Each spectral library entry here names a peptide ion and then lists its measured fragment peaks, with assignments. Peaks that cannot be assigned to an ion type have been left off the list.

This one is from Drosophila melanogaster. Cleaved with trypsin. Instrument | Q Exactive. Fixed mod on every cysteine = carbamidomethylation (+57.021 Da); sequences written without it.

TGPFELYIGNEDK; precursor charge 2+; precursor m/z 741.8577
mz[102.055]=2 = Imm-E
mz[120.081]=8 = Imm-F
mz[127.087]=5 = int. GP-CO
mz[129.102]=7 = y1-H2O+
mz[131.082]=4 = a2+
mz[136.076]=5 = Imm-Y
mz[147.113]=6 = y1+
mz[155.081]=6 = int. GP
mz[159.077]=13 = b2+
mz[217.133]=46 = int. PF-CO
mz[238.118]=5 = b3-H2O+
mz[245.129]=30 = int. PF
mz[249.158]=2 = int. LY-CO
mz[256.129]=12 = b3+
mz[262.138]=17 = y2+
mz[277.118]=6 = int. FE
mz[277.154]=4 = int. LY
mz[302.150]=7 = int. GPF
mz[373.172]=9 = y3-H2O+
mz[374.171]=35 = int. PFE
mz[375.203]=6 = a4+
mz[385.187]=8 = b4-H2O+
mz[390.200]=2 = int. FEL
mz[391.182]=4 = y3+
mz[403.196]=7 = b4+
mz[431.192]=3 = int. GPFE
mz[487.251]=10 = int. PFEL
mz[505.225]=6 = y4+
mz[514.229]=10 = b5-H2O+
mz[532.239]=9 = b5+
mz[545.222]=4 = y5-NH3+
mz[562.246]=71 = y5+
mz[627.307]=6 = b6-H2O+
mz[645.316]=5 = b6+
mz[658.306]=4 = y6-NH3+
mz[675.328]=56 = y6+
mz[820.394]=3 = y7-H2O+
mz[838.394]=100 = y7+
mz[951.477]=79 = y8+
mz[1062.500]=10 = y9-H2O+
mz[1080.516]=73 = y9+
mz[1227.595]=21 = y10+
mz[1324.640]=53 = y11+
Confidence: very strong

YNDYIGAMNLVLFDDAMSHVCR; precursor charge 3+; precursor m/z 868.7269
mz[104.053]=4 = Imm-M
mz[120.081]=10 = Imm-F
mz[136.076]=90 = Imm-Y
mz[175.119]=10 = y1+
mz[185.164]=3 = int. LV-CO
mz[200.139]=4 = int. NL-CO
mz[213.159]=2 = int. LV
mz[228.134]=8 = int. NL
mz[230.078]=9 = int. ND
mz[242.150]=3 = int. IGA
mz[246.091]=9 = int. MN
mz[249.160]=5 = int. YI-CO
mz[250.118]=2 = a2+
mz[251.102]=3 = int. DY-CO
mz[260.106]=4 = b2-H2O+
mz[261.087]=10 = b2-NH3+
mz[277.155]=2 = int. YI
mz[278.114]=27 = b2+
mz[279.095]=2 = int. DY
mz[327.202]=2 = int. NLV
mz[335.150]=8 = y2+
mz[359.174]=10 = int. MNL
mz[374.148]=2 = int. GAMN
mz[375.131]=2 = b3-H2O+
mz[376.113]=12 = b3-NH3+
mz[393.140]=99 = b3+
mz[434.217]=7 = y3+
mz[506.223]=4 = int. NDYI
mz[528.208]=13 = a4+
mz[556.200]=7 = b4+
mz[571.276]=11 = y4+
mz[641.286]=5 = y5-NH3+
mz[658.304]=15 = y5+
mz[725.333]=5 = y12++
mz[789.346]=10 = y6+
mz[860.379]=16 = y7+
mz[904.408]=4 = y15++
mz[975.407]=20 = y8+
mz[1024.985]=13 = y18++
mz[1090.437]=32 = y9+
mz[1237.516]=35 = y10+
mz[1350.590]=100 = y11+
mz[1449.643]=26 = y12+
mz[1935.878]=67 = y17+
Confidence: very strong

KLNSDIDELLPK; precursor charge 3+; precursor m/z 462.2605
mz[101.108]=4 = a1+
mz[129.102]=61 = y1-H2O+
mz[130.086]=17 = y1-NH3+
mz[147.113]=28 = y1+
mz[226.155]=6 = y2-H2O+
mz[244.166]=100 = y2+
mz[339.203]=4 = b3-NH3+
mz[357.250]=11 = y3+
mz[358.159]=9 = int. IDE
mz[470.335]=10 = y4+
mz[558.290]=72 = b5+
mz[599.371]=7 = y5+
mz[714.408]=26 = y6+
Confidence: very strong